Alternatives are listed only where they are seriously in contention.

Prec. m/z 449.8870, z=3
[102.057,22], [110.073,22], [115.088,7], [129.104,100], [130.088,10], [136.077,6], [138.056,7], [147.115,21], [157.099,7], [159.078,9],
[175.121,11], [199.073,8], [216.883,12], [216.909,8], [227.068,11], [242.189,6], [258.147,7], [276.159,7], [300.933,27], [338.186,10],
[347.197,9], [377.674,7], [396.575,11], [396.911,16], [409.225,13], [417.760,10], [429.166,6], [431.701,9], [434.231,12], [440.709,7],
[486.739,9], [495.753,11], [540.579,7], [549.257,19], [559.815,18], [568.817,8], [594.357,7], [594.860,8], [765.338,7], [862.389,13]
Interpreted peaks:
129.104	y1-H2O
102.057	a1
147.115	y1
549.257	y5
862.389	y8
434.231	y4
227.068	b2-H2O
130.088	y1-NH3
431.701	y8^2
347.197	y3
486.739	y9-H2O^2
276.159	y2
765.338	y7
258.147	y2-H2O
429.166	int PSED
Top hit: EDLKPSEDSAEK
Posterior probability: 99%
Modifications: none; Formula: C55H90N14O25; Precursor error: +14.1 ppm; Share of listed intensity explained: 50%; From protein: Preprotein translocase subunit YajC (yajC, A0A9Q3SY76); Location: 96-107; Neutral mass: 1346.639 Da; Order taken from the database: E1-K4, S6-E7

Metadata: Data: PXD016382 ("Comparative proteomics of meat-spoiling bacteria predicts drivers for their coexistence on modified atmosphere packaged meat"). Experimental condition: material: bacterial cells; medium: meat simulation medium; time: exponential growth phase. Digestion enzyme: trypsin. How were the spectra acquired? On Q Exactive HF-X, using HCD.